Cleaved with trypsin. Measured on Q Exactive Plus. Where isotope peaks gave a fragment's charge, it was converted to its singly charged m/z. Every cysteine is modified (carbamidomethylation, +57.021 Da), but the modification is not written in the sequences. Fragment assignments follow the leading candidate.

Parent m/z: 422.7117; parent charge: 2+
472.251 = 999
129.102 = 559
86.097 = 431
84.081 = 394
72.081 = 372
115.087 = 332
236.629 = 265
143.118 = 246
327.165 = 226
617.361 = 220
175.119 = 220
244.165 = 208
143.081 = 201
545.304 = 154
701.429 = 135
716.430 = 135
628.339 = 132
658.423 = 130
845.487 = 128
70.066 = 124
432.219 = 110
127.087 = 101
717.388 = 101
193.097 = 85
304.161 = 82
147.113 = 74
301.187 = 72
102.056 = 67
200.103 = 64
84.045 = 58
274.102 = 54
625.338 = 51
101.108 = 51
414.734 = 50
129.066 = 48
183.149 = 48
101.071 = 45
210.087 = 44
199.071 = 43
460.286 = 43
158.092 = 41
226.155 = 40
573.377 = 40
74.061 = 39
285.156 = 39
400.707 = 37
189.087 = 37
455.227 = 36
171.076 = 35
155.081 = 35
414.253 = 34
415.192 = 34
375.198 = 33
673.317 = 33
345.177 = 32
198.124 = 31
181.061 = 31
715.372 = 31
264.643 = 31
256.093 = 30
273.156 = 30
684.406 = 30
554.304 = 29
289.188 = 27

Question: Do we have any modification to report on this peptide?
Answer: None to report.

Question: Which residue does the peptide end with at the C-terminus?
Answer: Arginine, R.

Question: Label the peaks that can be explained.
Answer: 175.12 [y(1)+ +R], 304.16 [y(2)+ +E], 375.20 [y(3)+ +A], 472.25 [y(4)+ +P], 236.63 [y(4)++], 628.34 [y(6)+ +GV], 715.37 [y(7)+ +S], 274.10 [b(3)+ +ESG], 158.09 [y(1)-NH3+], 455.23 [y(4)-NH3+], 199.07 [b(2)-H2O+], 256.09 [b(3)-H2O+], 102.06 [a(1)+], 189.09 [a(2)+], 70.07 [imm P], 72.08 [imm V], 84.05 [imm E-H2O]

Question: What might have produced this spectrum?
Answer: ESGVPAER (prob. 99%)